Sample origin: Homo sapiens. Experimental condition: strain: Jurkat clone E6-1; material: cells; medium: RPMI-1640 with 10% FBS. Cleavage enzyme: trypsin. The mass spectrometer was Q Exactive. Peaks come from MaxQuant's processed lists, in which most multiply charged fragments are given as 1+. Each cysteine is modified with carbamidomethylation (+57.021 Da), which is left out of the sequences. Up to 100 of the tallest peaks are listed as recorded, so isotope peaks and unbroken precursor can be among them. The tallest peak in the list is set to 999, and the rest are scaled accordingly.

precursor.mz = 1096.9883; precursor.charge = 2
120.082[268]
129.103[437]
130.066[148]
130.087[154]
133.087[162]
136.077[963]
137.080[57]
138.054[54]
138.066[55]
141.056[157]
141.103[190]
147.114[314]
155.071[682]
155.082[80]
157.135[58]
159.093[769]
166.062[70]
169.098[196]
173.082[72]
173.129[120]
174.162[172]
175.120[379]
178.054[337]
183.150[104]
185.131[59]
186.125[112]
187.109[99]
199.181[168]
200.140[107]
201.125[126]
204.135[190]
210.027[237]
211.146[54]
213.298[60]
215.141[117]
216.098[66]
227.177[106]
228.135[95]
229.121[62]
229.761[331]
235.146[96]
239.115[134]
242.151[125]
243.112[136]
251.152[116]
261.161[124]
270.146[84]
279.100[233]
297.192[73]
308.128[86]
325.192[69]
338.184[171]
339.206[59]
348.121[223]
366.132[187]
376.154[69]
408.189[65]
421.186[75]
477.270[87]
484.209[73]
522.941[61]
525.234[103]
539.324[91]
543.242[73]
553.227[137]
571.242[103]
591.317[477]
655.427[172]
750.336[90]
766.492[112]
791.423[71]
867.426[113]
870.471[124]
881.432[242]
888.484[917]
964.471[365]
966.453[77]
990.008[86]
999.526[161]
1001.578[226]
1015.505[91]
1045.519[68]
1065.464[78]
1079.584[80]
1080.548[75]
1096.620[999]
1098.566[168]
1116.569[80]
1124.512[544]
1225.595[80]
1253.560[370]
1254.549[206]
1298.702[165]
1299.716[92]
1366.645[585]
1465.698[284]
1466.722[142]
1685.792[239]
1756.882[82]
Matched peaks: y1 at 175.120, y2 at 338.184, y7 at 867.426, y8 at 964.471, y9 at 1124.512, y10 at 1253.560, y11 at 1366.645, y12 at 1465.698, y14 at 1685.792, b3 at 421.186, int. SGY at 308.128, imm(Y) at 136.077, imm(W) at 159.093, imm(Y) iso1 at 137.080
Plausible peptides: {"YAWSGYVIECPNCGVVYR": "highly likely"}
Mods: only the fixed ones
Intensity explained: 27%
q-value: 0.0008
Source protein: Zinc finger FYVE domain-containing protein 1 (ZFYVE1, Q9HBF4)
Protein positions: 502-519
Protein's organism: Homo sapiens
Measured neutral mass: 2191.962 Da
Order not fixed by the main ion series: Y1-W3, G5-Y6, N12-V16